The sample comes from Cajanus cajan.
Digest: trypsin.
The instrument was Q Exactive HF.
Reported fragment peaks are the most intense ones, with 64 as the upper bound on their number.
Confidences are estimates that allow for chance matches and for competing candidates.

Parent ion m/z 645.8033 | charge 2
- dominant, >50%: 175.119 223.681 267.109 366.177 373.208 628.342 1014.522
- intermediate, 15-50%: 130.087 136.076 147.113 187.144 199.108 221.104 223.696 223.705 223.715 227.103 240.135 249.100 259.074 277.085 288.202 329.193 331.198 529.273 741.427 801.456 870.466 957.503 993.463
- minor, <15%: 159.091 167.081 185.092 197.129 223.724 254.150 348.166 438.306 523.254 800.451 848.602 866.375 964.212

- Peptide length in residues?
  12 residues in total.

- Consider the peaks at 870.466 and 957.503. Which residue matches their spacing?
  A difference of 87.037 is observed; it matches serine (S), residue mass 87.032.

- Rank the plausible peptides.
  - M[Oxidation]EGSEIVAEGPR 99%

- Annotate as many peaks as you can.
  * 175.119 = y1 +R
* 329.193 = y3 +GP
* 529.273 = y5 +AE
* 628.342 = y6 +V
* 741.427 = y7 +I
* 870.466 = y8 +E
* 957.503 = y9 +S
* 1014.522 = y10 +G
* 277.085 = b2 +M[Oxidation]E
* 259.074 = b2-H2O

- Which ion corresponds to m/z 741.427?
  The ion y7 gives the peak at m/z 741.427; it corresponds to the last 7 residues (IVAEGPR), charge 1+.

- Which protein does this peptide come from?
  PGR5-like protein 1A, chloroplastic (KK1_013554, A0A151TJL3), residues 163 to 174.